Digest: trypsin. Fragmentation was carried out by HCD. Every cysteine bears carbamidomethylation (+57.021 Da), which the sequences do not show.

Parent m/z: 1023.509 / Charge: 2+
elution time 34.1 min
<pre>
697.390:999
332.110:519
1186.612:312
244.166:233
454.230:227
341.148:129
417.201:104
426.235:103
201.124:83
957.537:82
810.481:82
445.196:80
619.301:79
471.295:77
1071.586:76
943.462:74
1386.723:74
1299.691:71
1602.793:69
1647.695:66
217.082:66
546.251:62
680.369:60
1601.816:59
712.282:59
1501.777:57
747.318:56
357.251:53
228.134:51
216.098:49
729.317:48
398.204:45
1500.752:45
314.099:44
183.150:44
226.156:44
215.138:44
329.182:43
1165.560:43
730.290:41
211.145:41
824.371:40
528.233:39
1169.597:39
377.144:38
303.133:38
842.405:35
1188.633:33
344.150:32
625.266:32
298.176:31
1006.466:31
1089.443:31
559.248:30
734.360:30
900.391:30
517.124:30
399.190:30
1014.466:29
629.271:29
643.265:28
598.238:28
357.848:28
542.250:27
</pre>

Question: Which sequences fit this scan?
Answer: TDDITNSIN(deam)NFIPENLPK
Est. probability: 90%
Next best: TDDITNSINN(deam)FIPENLPK (5%)
Positional isomers that this scan does not fully resolve.

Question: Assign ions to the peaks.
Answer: 183.150 [internal IP-CO], 201.124 [internal SI], 211.145 [internal IP], 215.138 [internal IT], 216.098 [internal TN], 217.082 [b2], 226.156 [y2-H2O], 228.134 [internal NL], 244.166 [y2], 303.133 [internal TNS], 314.099 [b3-H2O], 329.182 [internal ITN], 332.110 [b3], 341.148 [internal PEN], 357.251 [y3], 377.144 [internal N(deam)NF], 417.201 [a4], 445.196 [b4], 454.230 [internal IPEN], 471.295 [y4], 528.233 [b5-H2O], 643.265 [b6-NH3], 680.369 [y6-NH3], 697.390 [y6], 729.317 [b7-H2O], 730.290 [b7-NH3], 747.318 [b7], 810.481 [y7], 957.537 [y8], 1071.586 [y9], 1169.597 [y10-NH3], 1186.612 [y10], 1299.691 [y11], 1386.723 [y12], 1601.816 [y14]

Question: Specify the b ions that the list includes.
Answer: b2, b3, b4 and b7.

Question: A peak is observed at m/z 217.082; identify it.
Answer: m/z 217.082 is b2: the first 2 residues (TD), charge 1+.

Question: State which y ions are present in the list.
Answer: y2, y3, y4, y6, y7, y8, y9, y10, y11, y12 and y14.

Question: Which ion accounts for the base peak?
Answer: m/z 697.390 is due to y6, that is, the last 6 residues (PENLPK), charge 1+.